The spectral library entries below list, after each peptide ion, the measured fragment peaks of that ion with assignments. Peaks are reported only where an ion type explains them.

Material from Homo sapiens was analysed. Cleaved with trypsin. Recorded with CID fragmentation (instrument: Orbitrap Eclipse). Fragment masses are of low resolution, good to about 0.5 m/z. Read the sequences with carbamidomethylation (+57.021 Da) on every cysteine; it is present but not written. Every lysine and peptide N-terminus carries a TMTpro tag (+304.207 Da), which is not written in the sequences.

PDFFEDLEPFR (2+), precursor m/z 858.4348
402.22	112	b1
419.24	342	y3
420.24	117	y3 isotope
517.34	463	b2
518.25	135	b2 isotope
548.33	120	y4
661.39	999	y5
662.36	473	y5 isotope
664.35	111	b3
776.45	243	y6
777.45	87	y6 isotope
811.55	163	b4
940.48	149	b5
941.45	90	b5 isotope
1052.55	76	y8
1055.51	874	b6
1056.54	646	b6 isotope
1168.58	91	b7
1199.57	447	y9
1297.62	425	b8
1298.62	373	b8 isotope
Match confidence: 0.99

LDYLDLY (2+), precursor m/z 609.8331
295.16	69	y2
392.17	37	y3-H2O
410.21	33	y3
533.42	28	b2
600.95	63	precursor-H2O++
696.43	104	b3
809.47	126	b4
810.51	24	b4 isotope
924.52	999	b5
925.54	215	b5 isotope
1037.61	193	b6
1038.59	41	b6 isotope
Match confidence: 0.99